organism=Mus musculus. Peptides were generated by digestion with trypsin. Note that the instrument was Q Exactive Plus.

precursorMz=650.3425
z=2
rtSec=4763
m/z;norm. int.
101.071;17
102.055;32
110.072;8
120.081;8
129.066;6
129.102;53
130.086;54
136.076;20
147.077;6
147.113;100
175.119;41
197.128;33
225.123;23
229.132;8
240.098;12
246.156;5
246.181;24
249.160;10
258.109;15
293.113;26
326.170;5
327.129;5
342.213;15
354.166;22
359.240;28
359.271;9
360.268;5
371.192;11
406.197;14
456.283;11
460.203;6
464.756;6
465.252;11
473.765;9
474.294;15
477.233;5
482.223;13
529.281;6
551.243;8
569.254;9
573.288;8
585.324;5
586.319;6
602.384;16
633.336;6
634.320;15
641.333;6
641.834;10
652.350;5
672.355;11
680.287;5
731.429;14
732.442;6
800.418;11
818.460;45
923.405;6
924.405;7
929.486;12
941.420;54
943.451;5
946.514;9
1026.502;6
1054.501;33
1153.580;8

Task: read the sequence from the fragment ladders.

Charge 2+ and m/z 650.3425 put the neutral mass of the precursor at 1298.670 Da.

y-ion series, C-terminus onward, starting at 19.018 (water plus a proton):
y1 147.113: +128.095 = K
y2 246.181: +99.068 = V
y3 359.271: +113.090 = L/I
y4 474.294: +115.023 = D
y5 602.384: +128.090 = K
y6 731.429: +129.045 = E
y7 818.460: +87.031 = S
y8 946.514: +128.054 = Q
From the final y ion to the full peptide (MH+): 353.16 = a gap (residues unknown)

The b series goes from the N-terminus, and its starting value is a proton (1.007):
b ion 225.123: +224.116 = a gap (residues unknown)
b ion 354.166: +129.043 = E
b ion 482.223: +128.057 = Q
b ion 569.254: +87.031 = S
b ion 941.420: +372.166 = possibly W + W
b ion 1054.501: +113.081 = L/I
b ion 1153.580: +99.079 = V
What remains between the final b ion and the whole peptide (MH+, less water)? 128.09 = K

These singly charged ions give only part of the sequence: [224.116 Da]EQSEKDLVK. L is written for L/I.

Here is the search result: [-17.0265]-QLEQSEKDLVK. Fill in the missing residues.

[-17.0265]-QL accounts for the 224.116 gap (calc. 224.116).
Whole peptide: calculated 1298.672 Da, measured 1298.670.

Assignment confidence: 0.99
Ions assigned:
ion	m/z
y1 +K	147.113
y2 +V	246.181
y3 +L	359.271
y4 +D	474.294
y5 +K	602.384
y6 +E	731.429
y7 +S	818.460
y8 +Q	946.514
y8²⁺	473.765
b2 +[-17.0265]-QL	225.123
b3 +E	354.166
b4 +Q	482.223
b5 +S	569.254
b8 +EKD	941.420
b9 +L	1054.501
b10 +V	1153.580
y1-H2O	129.102
y1-NH3	130.086
y4-H2O	456.283
y8-NH3	929.486
y8-H2O²⁺	464.756
y8-NH3²⁺	465.252
y9-H2O²⁺	529.281
y10-NH3²⁺	586.319
b5-H2O	551.243
b6-H2O	680.287
b8-H2O	923.405
b8-NH3	924.405
a2	197.128
a3	326.170
prec-H2O²⁺	641.333
prec-NH3²⁺	641.834
int EQ-H2O	240.098
int EQ	258.109
int LEQ	371.192
int SEKD	460.203
immonium Q	101.071
immonium E	102.055